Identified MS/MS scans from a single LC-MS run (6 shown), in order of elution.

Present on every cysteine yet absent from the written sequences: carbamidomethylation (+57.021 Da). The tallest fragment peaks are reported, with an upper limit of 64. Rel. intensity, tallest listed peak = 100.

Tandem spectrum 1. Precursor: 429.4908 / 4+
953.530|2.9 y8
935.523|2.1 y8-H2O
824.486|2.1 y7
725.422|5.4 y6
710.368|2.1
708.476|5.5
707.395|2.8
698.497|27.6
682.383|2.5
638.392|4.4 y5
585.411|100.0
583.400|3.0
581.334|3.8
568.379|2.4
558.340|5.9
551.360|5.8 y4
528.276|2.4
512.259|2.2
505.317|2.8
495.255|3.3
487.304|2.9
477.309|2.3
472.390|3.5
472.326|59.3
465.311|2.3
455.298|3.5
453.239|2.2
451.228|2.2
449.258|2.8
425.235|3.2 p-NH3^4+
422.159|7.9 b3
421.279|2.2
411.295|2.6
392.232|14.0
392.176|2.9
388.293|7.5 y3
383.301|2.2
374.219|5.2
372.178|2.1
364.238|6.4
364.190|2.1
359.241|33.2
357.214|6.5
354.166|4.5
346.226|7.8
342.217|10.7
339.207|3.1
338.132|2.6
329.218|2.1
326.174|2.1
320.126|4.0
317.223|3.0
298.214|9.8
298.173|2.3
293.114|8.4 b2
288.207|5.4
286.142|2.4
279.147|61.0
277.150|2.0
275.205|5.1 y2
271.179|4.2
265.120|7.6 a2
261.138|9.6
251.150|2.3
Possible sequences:
#1 YEEIVKEVSSYLKK, strong
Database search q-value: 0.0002
Order not shown by the fragments: Y1-E2, I4-K6

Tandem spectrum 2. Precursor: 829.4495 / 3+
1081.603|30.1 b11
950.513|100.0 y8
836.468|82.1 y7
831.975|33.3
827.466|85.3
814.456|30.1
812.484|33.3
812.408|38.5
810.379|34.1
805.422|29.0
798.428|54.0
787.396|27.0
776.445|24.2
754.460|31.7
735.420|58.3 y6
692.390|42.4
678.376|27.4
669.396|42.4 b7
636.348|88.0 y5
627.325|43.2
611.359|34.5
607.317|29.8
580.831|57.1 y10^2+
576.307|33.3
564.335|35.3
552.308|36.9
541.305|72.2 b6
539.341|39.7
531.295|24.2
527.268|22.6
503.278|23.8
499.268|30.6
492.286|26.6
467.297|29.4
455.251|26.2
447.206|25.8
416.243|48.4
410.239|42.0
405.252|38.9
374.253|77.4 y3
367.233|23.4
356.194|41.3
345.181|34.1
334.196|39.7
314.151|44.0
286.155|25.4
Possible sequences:
#1 LIGDAAKNQVAMNPINTVFDAKR, strong
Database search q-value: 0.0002
Order not shown by the fragments: L1-A6, N8-A11, M12-N13, P14-I15, F19-D20, A21-R23

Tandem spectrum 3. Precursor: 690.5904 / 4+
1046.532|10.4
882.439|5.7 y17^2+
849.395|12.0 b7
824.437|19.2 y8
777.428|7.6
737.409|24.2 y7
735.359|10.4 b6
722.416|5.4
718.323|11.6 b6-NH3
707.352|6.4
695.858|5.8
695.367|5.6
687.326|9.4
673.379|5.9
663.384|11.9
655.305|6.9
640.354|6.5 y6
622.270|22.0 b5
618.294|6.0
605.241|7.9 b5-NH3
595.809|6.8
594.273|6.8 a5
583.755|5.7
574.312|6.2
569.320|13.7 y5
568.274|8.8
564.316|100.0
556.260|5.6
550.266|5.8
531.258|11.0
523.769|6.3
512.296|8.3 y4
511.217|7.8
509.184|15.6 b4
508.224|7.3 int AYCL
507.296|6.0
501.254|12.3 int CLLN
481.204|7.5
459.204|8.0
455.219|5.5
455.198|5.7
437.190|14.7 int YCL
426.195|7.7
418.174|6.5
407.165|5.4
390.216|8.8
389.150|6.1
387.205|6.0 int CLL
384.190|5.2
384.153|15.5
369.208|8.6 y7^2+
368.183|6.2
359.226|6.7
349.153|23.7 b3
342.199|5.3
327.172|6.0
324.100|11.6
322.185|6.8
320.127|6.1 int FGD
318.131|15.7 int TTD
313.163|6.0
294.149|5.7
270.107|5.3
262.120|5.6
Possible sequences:
#1 NAYCLLNFGDSITTDHISPAGSIHR, strong
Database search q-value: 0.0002
Order not shown by the fragments: N1-Y3, G9-I17, S22-R25

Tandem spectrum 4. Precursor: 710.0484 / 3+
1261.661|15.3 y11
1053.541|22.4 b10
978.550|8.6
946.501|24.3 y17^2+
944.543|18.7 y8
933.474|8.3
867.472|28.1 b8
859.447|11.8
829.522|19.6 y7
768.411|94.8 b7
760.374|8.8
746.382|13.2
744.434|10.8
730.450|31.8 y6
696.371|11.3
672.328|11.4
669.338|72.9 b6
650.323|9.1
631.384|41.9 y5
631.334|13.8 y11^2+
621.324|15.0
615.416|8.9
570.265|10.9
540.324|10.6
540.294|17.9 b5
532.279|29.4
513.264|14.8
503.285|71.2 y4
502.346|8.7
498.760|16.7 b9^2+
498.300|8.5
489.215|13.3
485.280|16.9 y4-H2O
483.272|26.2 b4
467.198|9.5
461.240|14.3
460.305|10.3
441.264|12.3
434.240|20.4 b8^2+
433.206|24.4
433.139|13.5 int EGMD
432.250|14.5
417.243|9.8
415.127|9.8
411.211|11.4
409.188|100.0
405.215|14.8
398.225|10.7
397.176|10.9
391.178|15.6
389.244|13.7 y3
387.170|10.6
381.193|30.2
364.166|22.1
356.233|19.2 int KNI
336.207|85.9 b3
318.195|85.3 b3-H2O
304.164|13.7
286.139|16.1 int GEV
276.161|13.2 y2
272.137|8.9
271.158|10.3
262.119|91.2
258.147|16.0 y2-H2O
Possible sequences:
#1 HVVFGEVVEGMDVVKNIEK, very strong
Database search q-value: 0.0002
Protein's organism: Hordeum vulgare
Order not shown by the fragments: H1-V2, E18-K19

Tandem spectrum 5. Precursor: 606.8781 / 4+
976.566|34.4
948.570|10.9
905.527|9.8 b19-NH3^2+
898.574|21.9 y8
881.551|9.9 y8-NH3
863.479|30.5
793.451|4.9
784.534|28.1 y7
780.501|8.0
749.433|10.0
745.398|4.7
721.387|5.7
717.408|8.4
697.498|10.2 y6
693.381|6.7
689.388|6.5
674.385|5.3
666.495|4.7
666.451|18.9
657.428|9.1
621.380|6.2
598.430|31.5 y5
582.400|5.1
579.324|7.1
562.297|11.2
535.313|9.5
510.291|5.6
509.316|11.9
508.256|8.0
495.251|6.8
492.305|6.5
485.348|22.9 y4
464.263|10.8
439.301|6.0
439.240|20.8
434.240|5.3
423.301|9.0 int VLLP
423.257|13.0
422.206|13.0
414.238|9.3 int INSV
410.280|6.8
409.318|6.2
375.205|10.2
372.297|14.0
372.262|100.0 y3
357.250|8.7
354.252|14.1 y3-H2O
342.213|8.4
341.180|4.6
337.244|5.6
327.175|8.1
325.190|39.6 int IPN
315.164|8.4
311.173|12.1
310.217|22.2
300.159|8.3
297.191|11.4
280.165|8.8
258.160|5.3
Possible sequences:
#1 LLAGVTIAHGGVIPNINSVLLPKK, strong
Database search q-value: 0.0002
Order not shown by the fragments: L1-I16, P22-K24

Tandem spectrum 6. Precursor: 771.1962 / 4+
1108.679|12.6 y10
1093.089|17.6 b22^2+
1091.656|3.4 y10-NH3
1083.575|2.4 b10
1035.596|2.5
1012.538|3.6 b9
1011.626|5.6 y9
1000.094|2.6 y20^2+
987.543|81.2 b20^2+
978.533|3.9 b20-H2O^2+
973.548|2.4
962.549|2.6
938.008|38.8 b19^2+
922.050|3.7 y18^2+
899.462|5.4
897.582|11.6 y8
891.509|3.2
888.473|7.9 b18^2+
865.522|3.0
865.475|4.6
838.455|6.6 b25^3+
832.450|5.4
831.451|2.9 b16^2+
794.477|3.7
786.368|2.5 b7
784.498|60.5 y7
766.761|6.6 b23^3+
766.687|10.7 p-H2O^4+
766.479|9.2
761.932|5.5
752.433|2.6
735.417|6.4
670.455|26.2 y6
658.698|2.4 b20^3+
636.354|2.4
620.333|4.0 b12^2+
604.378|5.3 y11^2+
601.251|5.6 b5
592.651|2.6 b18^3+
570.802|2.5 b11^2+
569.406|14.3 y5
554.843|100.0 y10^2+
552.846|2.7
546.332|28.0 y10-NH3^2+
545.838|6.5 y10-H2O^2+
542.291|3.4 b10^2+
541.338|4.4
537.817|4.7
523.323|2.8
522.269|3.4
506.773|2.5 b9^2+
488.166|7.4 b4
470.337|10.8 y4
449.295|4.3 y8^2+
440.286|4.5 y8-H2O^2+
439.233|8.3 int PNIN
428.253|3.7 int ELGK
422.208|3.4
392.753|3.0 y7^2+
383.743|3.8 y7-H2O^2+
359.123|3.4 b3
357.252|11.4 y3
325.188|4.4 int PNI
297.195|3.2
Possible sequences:
#1 NDEELGKLLAGVTIAHGGVVPNINTVLLPK, very strong
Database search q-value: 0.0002
Order not shown by the fragments: N1-E3, G6-K7, T13-H16, L28-K30

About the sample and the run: The origin of the sample is Hordeum vulgare. Formaldehyde-fixed flow-sorted chromosomes were decrosslinked by heat, DNA digested by nuclease, proteins digested with trypsin in-gel or in-solution, peptides fractionated by SCX or reversed-phase microgradient, then nanoLC-MS/MS on a maXis UHR-Q-TOF, top-5 data-dependent CID. The digesting enzyme was trypsin. Tandem mass spectra were obtained on maXis.